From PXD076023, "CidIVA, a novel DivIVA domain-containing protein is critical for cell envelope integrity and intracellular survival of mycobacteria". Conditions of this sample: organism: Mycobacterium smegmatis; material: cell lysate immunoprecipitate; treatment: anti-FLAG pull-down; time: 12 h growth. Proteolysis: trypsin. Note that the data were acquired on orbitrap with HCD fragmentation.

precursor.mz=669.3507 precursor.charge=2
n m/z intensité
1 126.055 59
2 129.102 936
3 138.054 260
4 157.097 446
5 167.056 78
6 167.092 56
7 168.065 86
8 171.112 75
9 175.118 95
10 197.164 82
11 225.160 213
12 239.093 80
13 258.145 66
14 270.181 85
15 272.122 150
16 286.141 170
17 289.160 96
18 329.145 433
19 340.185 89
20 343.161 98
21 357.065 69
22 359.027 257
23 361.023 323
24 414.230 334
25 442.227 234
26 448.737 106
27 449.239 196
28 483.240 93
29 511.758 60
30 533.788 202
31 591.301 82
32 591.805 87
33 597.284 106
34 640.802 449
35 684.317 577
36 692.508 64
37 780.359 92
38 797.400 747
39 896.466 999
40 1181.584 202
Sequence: GVDGIVLSNH(+57.02)GGR
Estimated probability: 75%
Fragment annotation:
129.10,a2
157.10,b2
171.11,int(GI)
175.12,y1
270.18,int(GIV)
272.12,b3
286.14,int(DGI)
289.16,y3
329.15,b4
414.23,a5
442.23,b5
448.74,y8++
483.24,y4
533.79,y10++
591.30,y11++
591.81,y11++ M+1
597.28,y5
684.32,y6
797.40,y7
896.47,y8